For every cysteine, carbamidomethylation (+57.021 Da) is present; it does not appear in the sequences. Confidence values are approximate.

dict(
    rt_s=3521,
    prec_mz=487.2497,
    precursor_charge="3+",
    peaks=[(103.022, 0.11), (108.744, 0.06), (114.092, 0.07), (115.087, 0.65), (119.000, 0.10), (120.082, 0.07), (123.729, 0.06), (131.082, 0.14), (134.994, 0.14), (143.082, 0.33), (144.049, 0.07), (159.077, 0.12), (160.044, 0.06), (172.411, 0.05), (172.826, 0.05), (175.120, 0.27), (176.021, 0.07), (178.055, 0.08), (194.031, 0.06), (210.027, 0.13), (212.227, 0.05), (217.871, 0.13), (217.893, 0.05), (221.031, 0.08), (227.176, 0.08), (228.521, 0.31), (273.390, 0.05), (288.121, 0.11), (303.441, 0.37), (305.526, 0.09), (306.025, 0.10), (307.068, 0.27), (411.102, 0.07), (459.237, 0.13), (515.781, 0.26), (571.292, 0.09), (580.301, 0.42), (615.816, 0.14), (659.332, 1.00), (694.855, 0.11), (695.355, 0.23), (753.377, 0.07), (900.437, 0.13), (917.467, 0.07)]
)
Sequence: AASAEIFEFYRR (0.99)
Modified residues: none
Backbone bonds with an ion: 7 of 11
Taxon: Drosophila virilis
Fragment ions:
175.120 → y1
917.467 → y6
459.237 → y6²⁺
515.781 → y7²⁺
580.301 → y8²⁺
615.816 → y9²⁺
659.332 → y10²⁺
694.855 → y11²⁺
143.082 → b2
753.377 → y5-NH3
900.437 → y6-NH3
571.292 → y8-H2O²⁺
115.087 → a2
131.082 → internal-AS-CO
159.077 → internal-AS
288.121 → internal-SAE
120.082 → F immonium

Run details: Sample source (organism): Drosophila virilis. Sample details: treatment: FLAG-only control pull-down; extract: anti-FLAG affinity purification, on-bead tryptic digest. Protease: trypsin. The spectra come from Q Exactive HF, and fragmentation was by HCD.